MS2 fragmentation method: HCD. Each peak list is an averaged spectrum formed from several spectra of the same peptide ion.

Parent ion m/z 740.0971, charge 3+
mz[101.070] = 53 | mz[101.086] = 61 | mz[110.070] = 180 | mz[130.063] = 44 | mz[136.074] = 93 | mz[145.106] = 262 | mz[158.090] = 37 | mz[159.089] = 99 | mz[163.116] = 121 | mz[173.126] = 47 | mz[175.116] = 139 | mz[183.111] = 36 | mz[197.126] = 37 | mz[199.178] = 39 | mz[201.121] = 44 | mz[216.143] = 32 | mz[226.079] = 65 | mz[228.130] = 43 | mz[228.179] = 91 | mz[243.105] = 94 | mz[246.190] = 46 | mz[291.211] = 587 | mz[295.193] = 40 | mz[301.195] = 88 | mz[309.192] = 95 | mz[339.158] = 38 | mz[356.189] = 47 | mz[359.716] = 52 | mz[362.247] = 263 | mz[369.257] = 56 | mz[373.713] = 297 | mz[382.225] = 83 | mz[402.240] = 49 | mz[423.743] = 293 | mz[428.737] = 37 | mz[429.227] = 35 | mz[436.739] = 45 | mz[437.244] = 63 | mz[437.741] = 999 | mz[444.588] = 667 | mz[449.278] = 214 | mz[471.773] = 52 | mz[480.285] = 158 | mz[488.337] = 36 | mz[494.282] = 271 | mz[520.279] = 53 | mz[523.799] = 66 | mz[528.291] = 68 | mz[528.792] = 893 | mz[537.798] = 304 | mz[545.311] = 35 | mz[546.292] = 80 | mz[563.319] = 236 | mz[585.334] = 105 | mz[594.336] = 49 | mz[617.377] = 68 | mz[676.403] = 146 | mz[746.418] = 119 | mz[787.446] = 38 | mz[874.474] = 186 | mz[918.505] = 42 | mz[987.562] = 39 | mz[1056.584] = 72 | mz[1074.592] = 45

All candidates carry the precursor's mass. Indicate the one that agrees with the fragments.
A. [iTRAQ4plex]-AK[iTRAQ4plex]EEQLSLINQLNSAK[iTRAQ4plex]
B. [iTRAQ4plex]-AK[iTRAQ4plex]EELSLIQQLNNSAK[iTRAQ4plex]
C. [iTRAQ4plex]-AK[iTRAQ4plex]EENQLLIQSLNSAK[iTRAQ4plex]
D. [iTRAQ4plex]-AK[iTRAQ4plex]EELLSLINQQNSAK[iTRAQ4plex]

A fits best. Matched fragment ions of the b and y series: 19 for A, 12 for B, 12 for C and 11 for D.

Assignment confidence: 99%
Annotated peaks: 291.211 y1; 362.247 y2; 449.278 y3; 563.319 y4; 676.403 y5; 918.505 y7; 216.143 b1; 488.337 b2; 617.377 b3; 309.192 b3^2+; 746.418 b4; 373.713 b4^2+; 874.474 b5; 437.741 b5^2+; 987.562 b6; 494.282 b6^2+; 1074.592 b7; 537.798 b7^2+; 594.336 b8^2+; 545.311 y4-H2O; 546.292 y4-NH3; 428.737 b5-H2O^2+; 429.227 b5-NH3^2+; 1056.584 b7-H2O; 528.792 b7-H2O^2+; 585.334 b8-H2O^2+; 173.126 int(LS-CO); 183.111 int(LS-H2O); 201.121 int(LS); 228.130 int(IN); 243.105 int(NQ); 356.189 int(INQ); 402.240 int(K[iTRAQ4plex]E); 101.070 Imm-Q; 145.106 cleaved tag